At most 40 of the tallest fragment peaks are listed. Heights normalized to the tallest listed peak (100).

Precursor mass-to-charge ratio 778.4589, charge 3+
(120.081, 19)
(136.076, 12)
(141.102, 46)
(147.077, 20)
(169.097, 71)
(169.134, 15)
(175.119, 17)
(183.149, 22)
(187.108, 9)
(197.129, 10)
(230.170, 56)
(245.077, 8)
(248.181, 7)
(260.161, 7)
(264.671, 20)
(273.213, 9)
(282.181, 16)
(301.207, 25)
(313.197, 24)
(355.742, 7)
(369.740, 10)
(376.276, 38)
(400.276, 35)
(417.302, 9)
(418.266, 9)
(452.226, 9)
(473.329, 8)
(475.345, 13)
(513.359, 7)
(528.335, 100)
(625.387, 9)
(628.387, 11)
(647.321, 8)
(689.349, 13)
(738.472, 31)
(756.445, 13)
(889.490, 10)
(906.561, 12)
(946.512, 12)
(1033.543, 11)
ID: [TMT6plex]-AVQPLPALPALSGPVLQGYGR
Chance of being right: 99%
Mods: a TMT 6/10/11-plex tag on the N-terminus
Elemental formula: C105[13C]4H178N27[15N]O28
Theoretical neutral mass: 2332.3470 Da
Mass error: +3.4 ppm
Explained intensity: 46%
Bond coverage: 11 of 20
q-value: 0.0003
From protein: riboflavin kinase (EHUX00137_LOCUS44745, R1DZ11)
Taxon: Emiliania huxleyi
Order taken from the database: P6-A7, L8-L11, P14-Q17, G18-G20
Assigned peaks:
528.335,b3
230.170,tag ion
400.276,b2
738.472,b5
301.207,b1
175.119,y1
282.181,int. LPA
906.561,b7
136.076,Imm-Y
946.512,y9
1033.543,y10
889.490,y8
452.226,y4
273.213,a1
625.387,b4

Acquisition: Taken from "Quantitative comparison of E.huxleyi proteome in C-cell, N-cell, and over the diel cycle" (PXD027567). Material from Emiliania huxleyi was analysed. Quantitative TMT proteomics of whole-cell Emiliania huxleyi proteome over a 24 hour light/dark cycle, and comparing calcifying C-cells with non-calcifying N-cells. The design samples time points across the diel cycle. The protein sample was treated with trypsin for digestion. Setup: Q Exactive HF, HCD.